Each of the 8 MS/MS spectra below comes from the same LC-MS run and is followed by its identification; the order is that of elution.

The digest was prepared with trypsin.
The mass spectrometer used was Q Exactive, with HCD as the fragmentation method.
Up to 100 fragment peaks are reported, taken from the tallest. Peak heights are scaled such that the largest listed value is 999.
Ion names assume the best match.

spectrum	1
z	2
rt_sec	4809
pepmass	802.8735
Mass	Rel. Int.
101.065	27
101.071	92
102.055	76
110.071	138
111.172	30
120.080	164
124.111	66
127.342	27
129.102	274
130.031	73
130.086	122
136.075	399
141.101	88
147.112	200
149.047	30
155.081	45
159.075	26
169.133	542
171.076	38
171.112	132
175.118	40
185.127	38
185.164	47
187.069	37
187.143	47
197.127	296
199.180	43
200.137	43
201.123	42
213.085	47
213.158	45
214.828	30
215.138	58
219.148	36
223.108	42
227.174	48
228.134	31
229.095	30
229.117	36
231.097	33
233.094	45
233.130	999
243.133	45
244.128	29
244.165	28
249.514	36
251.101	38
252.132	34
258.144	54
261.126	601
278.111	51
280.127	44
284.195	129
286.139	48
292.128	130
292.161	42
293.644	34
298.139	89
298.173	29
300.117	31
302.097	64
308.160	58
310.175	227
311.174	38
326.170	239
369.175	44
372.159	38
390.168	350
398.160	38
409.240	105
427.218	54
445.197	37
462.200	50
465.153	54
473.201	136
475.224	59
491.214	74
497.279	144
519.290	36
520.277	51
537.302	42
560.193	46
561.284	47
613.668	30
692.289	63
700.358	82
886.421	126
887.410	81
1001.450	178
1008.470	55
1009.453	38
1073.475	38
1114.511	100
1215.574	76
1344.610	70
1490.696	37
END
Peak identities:
101.071 immonium Q
102.055 immonium E
129.102 y1-H2O
130.086 y1-NH3
136.075 immonium Y
147.112 y1
159.075 internal GE-CO
187.069 internal GE
187.143 internal TL-CO
197.127 b2-CH4SO
200.137 internal QV-CO
201.123 internal LD-CO
213.085 internal ET-H2O
215.138 internal TL
228.134 internal QV
229.117 internal LD
231.097 internal ET
233.130 a2
243.133 internal LE
261.126 b2
286.139 internal LDG
292.128 internal YQ
292.161 y2-H2O
302.097 internal DGE
310.175 y2
326.170 b3-CH4SO
372.159 b3-H2O
390.168 b3
409.240 y3
427.218 b4-CH4SO
473.201 b4-H2O
491.214 b4
519.290 y4-H2O
520.277 y4-NH3
537.302 y4
700.358 y5
886.421 y7
1001.450 y8
1215.574 y10
1344.610 y11
Suggested sequence: M(ox)LETLDGEYQVYK
Confidence: 0.99
Next best: none in contention
Modified residues: oxidation on M1
Theoretical neutral mass: 1603.7440 Da
Matched intensity: 62%
Precursor neutral mass: 1603.732 Da
Order not shown by the fragments: M1-L2, G7-E8

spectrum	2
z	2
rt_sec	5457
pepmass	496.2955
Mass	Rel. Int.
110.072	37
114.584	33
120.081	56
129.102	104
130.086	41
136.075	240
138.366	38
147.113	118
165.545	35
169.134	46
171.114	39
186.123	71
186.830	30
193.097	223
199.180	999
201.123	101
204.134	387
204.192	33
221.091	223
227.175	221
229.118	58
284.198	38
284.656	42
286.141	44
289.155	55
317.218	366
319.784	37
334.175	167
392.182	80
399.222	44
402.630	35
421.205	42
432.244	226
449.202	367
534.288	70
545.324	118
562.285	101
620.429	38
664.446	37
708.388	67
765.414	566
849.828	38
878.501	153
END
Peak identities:
129.102 y1-H2O
130.086 y1-NH3
136.075 immonium Y
147.113 y1
171.114 internal LG
186.123 y2-H2O
193.097 internal GY-CO
199.180 a2
201.123 internal ID-CO
204.134 y2
221.091 internal GY
227.175 b2
229.118 internal ID
284.198 b3
286.141 internal DIG
317.218 y3
334.175 internal LGY
392.182 internal YID
399.222 internal IDIG
432.244 y4
449.202 internal GYID
545.324 y5
708.388 y6
765.414 y7
878.501 y8
Suggested sequence: ILGYIDIGK
Confidence: 0.99
Next best: none in contention
Modified residues: none
Theoretical neutral mass: 990.5750 Da
Matched intensity: 86%
Protein match: Aldehyde dehydrogenase 5, mitochondrial (DASC09_036440, A0AAV5QNR9)
Precursor neutral mass: 990.576 Da
Order not shown by the fragments: none

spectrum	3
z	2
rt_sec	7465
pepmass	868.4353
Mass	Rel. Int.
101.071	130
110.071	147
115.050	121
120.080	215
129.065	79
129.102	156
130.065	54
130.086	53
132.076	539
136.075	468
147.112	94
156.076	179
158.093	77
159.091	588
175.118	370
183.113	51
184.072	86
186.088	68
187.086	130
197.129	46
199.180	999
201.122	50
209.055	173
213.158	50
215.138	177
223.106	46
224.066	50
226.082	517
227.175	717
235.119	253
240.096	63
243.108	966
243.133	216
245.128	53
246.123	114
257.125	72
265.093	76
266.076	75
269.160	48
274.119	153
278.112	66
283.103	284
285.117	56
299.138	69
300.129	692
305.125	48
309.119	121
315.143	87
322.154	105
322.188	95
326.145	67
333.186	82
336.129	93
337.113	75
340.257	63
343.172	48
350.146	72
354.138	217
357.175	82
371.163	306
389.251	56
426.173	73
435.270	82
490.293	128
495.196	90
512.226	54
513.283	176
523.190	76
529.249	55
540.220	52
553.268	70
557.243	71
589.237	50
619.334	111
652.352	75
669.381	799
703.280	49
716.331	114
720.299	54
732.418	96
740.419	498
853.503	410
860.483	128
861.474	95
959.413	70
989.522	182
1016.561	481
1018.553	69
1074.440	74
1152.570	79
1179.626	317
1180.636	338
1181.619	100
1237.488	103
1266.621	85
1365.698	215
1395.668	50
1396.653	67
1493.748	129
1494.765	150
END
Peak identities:
101.071 immonium Q
110.071 immonium H
120.080 immonium F
129.065 internal GA
136.075 immonium Y
158.093 y1-NH3
159.091 immonium W
175.118 y1
186.088 internal QG
226.082 b2-NH3
235.119 internal PH
243.108 b2
257.125 internal QGA
283.103 b3-NH3
300.129 b3
315.143 internal GAW
322.154 internal WY-CO
322.188 y2
343.172 a4
350.146 internal WY
354.138 b4-NH3
371.163 b4
435.270 y3
529.249 a5
540.220 b5-NH3
557.243 b5
652.352 y5-NH3
669.381 y5
703.280 b6-NH3
720.299 b6
740.419 y6
853.503 y7
1016.561 y8
1179.626 y9
1180.636 y9 isotope
1365.698 y10
1493.748 y12
Suggested sequence: NQGAWYYLAPHLFR
Confidence: 0.99
Next best: none in contention
Modified residues: none
Theoretical neutral mass: 1734.8631 Da
Matched intensity: 55%
Precursor neutral mass: 1734.856 Da
Order not shown by the fragments: N1-Q2, P10-H11

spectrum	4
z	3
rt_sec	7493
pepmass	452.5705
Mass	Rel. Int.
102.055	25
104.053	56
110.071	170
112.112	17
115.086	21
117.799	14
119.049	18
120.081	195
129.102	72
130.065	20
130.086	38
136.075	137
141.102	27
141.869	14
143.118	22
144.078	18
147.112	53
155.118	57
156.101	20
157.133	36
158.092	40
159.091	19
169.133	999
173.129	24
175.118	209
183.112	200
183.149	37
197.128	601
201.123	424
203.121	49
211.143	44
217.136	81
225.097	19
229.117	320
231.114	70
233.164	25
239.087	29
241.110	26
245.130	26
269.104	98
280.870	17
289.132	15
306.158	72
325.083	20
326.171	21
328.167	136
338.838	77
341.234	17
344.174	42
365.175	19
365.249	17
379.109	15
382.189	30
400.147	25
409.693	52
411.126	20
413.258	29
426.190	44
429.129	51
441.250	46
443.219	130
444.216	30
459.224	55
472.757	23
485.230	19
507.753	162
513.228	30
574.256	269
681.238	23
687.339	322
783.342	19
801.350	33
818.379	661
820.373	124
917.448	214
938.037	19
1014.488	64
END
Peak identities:
104.053 immonium M
110.071 immonium H
158.092 y1-NH3
169.133 internal PV-CO
175.118 y1
183.149 internal IP-CO
197.128 internal PV
201.123 a2
203.121 internal VM-CO
211.143 internal IP
217.136 internal ML-CO
229.117 b2
231.114 internal VM
241.110 internal MH-CO
245.130 internal ML
269.104 internal MH
289.132 y2-NH3
306.158 y2
326.171 internal DIP
328.167 internal PVM
338.838 y8(3+)
344.174 y5(2+)
382.189 internal LMH
400.147 internal MHM
409.693 y6(2+)
426.190 y3-NH3
441.250 internal IPVM
443.219 y3
459.224 y7(2+)
507.753 y8(2+)
513.228 internal MLMH
574.256 y4
687.339 y5
801.350 y6-NH3
818.379 y6
917.448 y7
Suggested sequence: LDIPVMLMHMR
Confidence: 0.99
Next best: none in contention
Modified residues: none
Theoretical neutral mass: 1354.6924 Da
Matched intensity: 78%
Precursor neutral mass: 1354.690 Da
Order not shown by the fragments: L1-D2

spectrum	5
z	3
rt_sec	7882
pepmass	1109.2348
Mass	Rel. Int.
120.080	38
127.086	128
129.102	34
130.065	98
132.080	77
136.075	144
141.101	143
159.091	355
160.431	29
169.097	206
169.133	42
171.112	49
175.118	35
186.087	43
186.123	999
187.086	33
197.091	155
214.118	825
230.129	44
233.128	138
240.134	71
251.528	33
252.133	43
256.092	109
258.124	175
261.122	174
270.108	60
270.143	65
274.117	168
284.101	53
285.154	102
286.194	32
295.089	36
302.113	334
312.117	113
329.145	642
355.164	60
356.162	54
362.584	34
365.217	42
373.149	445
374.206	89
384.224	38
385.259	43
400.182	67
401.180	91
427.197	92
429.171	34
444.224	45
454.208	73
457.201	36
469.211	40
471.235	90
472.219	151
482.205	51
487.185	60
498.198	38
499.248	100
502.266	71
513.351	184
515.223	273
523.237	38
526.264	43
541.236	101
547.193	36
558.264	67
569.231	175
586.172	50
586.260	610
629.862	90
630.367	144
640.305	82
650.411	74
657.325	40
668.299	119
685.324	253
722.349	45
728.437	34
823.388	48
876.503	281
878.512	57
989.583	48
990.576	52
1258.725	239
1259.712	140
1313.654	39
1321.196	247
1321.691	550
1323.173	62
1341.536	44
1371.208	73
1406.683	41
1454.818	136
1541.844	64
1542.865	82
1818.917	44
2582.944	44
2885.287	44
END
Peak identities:
129.102 y1-H2O
136.075 immonium Y
141.101 internal PA-CO
159.091 immonium W
169.097 internal PA
171.112 internal AV
186.087 internal QG
186.123 a2
197.091 b2-NH3
214.118 b2
230.129 internal WA-CO
233.128 internal PY-CO
252.133 internal PAT-H2O
258.124 internal WA
261.122 internal PY
270.143 internal PAT
274.117 internal DW-CO
302.113 internal DW
312.117 b3-NH3
329.145 b3
365.217 internal PVPA
373.149 internal DWA
374.206 internal PYL
401.180 internal VDW
472.219 internal VDWA
498.198 b4-NH3
502.266 internal PYLQ
513.351 y4
515.223 b4
558.264 a5
569.231 b5-NH3
586.260 b5
629.862 y11(2+)
650.411 y5
668.299 b6-NH3
685.324 b6
722.349 internal PYLQGY
876.503 y7
989.583 y8
1258.725 y11
1321.196 y23(2+)
1321.691 y23(2+) isotope
1406.683 b12
Suggested sequence: NVDWAVPYLQGYTNYSPVPATLPEHPLRK
Confidence: 0.90
Next best: none in contention
Modified residues: none
Theoretical neutral mass: 3324.6931 Da
Matched intensity: 73%
Precursor neutral mass: 3324.683 Da
Order not shown by the fragments: N1-V2, P7-Y12, T13-V18, P19-T21, P23-E24, P26-K29

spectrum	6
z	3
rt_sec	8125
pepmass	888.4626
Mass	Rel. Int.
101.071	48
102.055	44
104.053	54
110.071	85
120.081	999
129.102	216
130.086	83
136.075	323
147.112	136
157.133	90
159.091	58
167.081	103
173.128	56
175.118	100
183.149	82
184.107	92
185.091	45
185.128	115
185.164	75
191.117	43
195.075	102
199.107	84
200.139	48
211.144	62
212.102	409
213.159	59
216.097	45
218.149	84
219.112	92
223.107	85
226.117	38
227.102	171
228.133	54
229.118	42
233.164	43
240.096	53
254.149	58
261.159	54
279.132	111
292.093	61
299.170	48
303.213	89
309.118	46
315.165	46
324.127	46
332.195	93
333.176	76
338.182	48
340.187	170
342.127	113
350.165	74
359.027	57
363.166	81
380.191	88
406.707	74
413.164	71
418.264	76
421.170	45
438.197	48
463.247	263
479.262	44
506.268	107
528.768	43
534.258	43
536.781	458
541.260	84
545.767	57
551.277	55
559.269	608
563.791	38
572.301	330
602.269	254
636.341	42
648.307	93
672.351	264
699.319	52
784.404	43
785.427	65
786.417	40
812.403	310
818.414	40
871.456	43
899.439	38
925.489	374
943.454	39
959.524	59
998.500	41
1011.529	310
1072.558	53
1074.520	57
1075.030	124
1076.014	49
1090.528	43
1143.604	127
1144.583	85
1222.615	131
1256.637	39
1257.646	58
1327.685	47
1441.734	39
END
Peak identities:
101.071 immonium Q
102.055 immonium E
104.053 immonium M
120.081 immonium F
129.102 y1-H2O
130.086 y1-NH3
147.112 y1
157.133 internal AL-CO
183.149 internal PI-CO
184.107 internal NP-CO
185.128 internal AL
191.117 internal FA-CO
199.107 internal PE-CO
200.139 y2-H2O
211.144 internal PI
212.102 internal NP
218.149 y2
219.112 internal FA
227.102 internal PE
233.164 internal IF-CO
261.159 internal IF
299.170 internal LAN
315.165 y3-H2O
332.195 internal IFA
333.176 y3
340.187 internal PEI
342.127 internal PED
350.165 b6(2+)
406.707 b7(2+)
413.164 internal PEDA
438.197 internal PNPE
463.247 b8(2+)
506.268 y9(2+)
536.781 b9(2+)
541.260 y5-H2O
551.277 internal PNPEI
559.269 y5
563.791 b10-NH3(2+)
572.301 b10(2+)
602.269 b5
672.351 y6
699.319 b6
784.404 a7
785.427 y7
812.403 b7
818.414 b15-NH3(2+)
925.489 b8
1011.529 y9
1072.558 b9
1143.604 b10
1144.583 y21-NH3(2+)
1222.615 y11
Suggested sequence: RMAQDPIIFALANPNPEILPEDAK
Confidence: 0.99
Next best: none in contention
Modified residues: none
Theoretical neutral mass: 2662.3789 Da
Matched intensity: 71%
Precursor neutral mass: 2662.366 Da
Order not shown by the fragments: R1-D5, L11-N13, P14-N15, P16-E17, P20-E21

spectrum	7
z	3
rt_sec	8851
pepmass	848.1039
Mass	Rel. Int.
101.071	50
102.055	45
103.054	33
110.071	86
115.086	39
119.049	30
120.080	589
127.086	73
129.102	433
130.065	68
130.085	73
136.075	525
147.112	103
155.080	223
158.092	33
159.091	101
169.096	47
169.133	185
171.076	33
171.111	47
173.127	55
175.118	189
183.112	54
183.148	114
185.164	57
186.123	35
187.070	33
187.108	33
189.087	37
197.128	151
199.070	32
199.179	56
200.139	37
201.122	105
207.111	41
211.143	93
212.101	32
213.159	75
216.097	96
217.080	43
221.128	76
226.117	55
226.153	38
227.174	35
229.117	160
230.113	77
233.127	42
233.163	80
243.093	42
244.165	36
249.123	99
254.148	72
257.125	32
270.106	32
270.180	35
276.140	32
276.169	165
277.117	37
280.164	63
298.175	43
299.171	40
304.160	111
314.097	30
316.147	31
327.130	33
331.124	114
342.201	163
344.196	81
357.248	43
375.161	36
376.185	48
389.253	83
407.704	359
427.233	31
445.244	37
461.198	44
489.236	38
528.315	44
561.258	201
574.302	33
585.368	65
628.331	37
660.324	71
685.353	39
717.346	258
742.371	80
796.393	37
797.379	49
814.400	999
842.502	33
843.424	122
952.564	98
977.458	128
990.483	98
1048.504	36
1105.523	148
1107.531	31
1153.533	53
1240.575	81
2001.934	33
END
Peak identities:
101.071 immonium Q
102.055 immonium E
120.080 immonium F
127.086 internal PG-CO
136.075 immonium Y
155.080 internal PG
158.092 y1-NH3
169.133 internal PV-CO
175.118 y1
183.148 internal LP-CO
186.123 b3-H2O(2+)
189.087 internal DT-CO
197.128 internal PV
199.070 internal DT-H2O
201.122 internal ID-CO
211.143 internal LP
212.101 internal TQ-H2O
217.080 internal DT
221.128 internal FT-CO
229.117 internal ID
230.113 internal TQ
249.123 internal FT
254.148 internal PGV
257.125 internal QGA
276.169 b2
304.160 y2
344.196 internal PVF
376.185 internal FID
389.253 b3
407.704 y8(2+)
445.244 internal PVFT
489.236 y9(2+)
561.258 y5
585.368 b5
660.324 y6
717.346 y7
796.393 y8-H2O
797.379 y8-NH3
814.400 y8
977.458 y9
1048.504 y10
1105.523 y11
Suggested sequence: FKLPVFTFIDTQGAYPGVGAEER
Confidence: 0.99
Next best: none in contention
Modified residues: none
Theoretical neutral mass: 2541.2904 Da
Matched intensity: 63%
Precursor neutral mass: 2541.290 Da
Order not shown by the fragments: F1-K2, P4-V5, F6-Q12, G19-E21

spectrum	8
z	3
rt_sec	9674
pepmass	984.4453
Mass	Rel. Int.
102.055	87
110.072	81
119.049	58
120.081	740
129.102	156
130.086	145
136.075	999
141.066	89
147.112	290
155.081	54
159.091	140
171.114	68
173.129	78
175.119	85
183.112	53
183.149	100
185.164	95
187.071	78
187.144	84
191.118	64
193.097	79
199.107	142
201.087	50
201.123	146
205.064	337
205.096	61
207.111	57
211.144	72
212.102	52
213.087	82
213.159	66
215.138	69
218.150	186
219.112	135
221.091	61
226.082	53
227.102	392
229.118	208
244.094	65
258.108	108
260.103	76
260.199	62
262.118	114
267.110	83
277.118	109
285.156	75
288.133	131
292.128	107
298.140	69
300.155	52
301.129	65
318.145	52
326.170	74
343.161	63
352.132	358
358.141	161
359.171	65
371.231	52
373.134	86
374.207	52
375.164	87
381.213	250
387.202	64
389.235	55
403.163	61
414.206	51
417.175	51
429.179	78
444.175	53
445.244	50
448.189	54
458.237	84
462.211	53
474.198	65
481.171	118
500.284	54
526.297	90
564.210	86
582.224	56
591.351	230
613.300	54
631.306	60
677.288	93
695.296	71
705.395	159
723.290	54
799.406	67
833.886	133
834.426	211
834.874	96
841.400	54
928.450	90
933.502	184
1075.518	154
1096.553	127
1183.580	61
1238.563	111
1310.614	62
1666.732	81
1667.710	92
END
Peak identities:
102.055 immonium E
110.072 immonium H
120.081 immonium F
129.102 y1-H2O
130.086 y1-NH3
136.075 immonium Y
141.066 b2-CH4SO
147.112 y1
205.064 b2
258.108 internal EAG
260.199 y2
288.133 b3-CH4SO
292.128 internal AGY
298.140 internal APE
300.155 internal VEA
352.132 b3
358.141 internal PEM
371.231 y3-H2O
389.235 y3
403.163 internal EC(cam)L
417.175 b4-CH4SO
429.179 internal APEM
481.171 b4
526.297 y4
564.210 b5-H2O
582.224 b5
631.306 b6-CH4SO
677.288 b6-H2O
695.296 b6
799.406 y6
833.886 y13(2+)
928.450 y7
1075.518 y8
1666.732 y13
Suggested sequence: M(ox)GFETLVEAGYAPEMAYFEC(cam)LHELK
Confidence: 0.99
Next best: none in contention
Modified residues: oxidation on M1 and carbamidomethylation on C20
Theoretical neutral mass: 2950.3227 Da
Matched intensity: 46%
Precursor neutral mass: 2950.314 Da
Order not shown by the fragments: M1-G2, V7-A12, P13-Y17, C20-L21